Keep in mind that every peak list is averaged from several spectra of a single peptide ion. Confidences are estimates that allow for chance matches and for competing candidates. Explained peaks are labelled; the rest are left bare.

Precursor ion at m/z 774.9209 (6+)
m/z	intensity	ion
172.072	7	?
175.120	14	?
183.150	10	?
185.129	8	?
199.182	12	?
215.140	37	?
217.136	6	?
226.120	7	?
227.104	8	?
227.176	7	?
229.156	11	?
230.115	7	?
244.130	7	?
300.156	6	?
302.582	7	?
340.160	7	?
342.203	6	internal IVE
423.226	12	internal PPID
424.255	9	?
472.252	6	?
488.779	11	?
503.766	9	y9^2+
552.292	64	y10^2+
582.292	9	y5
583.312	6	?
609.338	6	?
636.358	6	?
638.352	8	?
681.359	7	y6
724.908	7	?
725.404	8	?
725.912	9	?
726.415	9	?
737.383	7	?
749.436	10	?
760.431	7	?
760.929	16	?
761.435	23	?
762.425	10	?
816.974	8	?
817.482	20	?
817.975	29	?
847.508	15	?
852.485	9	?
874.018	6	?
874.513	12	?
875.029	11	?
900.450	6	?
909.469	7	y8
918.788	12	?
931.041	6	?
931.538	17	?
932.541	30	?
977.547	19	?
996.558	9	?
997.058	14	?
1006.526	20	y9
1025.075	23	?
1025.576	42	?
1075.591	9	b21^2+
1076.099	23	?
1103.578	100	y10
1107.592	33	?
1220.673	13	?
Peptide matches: {"AAGVPIIPVC(+57.02)VSTTSNKINLNRLHN(+0.98)GLVIVEM(+15.99)LPPIDVSQYGK": "40%", "AAGVPIIPVC(+57.02)VSTTSNKINLN(+0.98)RLHNGLVIVEM(+15.99)LPPIDVSQYGK": "5%", "AAGVPIIPVC(+57.02)VSTTSN(+0.98)KINLNRLHNGLVIVEM(+15.99)LPPIDVSQYGK": "5%", "AAGVPIIPVC(+57.02)VSTTSNKIN(+0.98)LNRLHNGLVIVEM(+15.99)LPPIDVSQYGK": "5%"}

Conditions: In terms of species, the sample is from Escherichia coli. The peptide ions were fragmented by HCD.